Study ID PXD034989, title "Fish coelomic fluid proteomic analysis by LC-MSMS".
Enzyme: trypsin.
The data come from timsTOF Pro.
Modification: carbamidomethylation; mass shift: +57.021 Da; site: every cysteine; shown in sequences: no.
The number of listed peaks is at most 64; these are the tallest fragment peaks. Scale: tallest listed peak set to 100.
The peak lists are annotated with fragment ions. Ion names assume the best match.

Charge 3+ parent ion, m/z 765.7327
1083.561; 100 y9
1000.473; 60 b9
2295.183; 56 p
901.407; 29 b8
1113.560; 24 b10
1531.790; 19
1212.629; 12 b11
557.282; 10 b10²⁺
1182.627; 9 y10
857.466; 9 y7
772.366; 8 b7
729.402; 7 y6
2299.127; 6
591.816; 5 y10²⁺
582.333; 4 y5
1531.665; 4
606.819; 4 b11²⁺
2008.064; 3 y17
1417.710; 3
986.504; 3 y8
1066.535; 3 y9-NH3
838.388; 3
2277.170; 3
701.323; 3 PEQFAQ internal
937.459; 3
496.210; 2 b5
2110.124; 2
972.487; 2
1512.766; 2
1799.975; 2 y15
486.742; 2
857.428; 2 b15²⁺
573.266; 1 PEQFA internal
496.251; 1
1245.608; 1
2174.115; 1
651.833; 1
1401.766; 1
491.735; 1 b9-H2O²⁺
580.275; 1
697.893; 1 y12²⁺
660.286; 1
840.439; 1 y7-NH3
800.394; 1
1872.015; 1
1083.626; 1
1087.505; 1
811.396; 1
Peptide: DATHAYLEVIVPEQFAQHVK
Confidence: 99%
Precursor mass error: +2.9 ppm
Explained intensity: 85%
Backbone bonds with an ion: 11 of 19
Observed mass: 2294.176 Da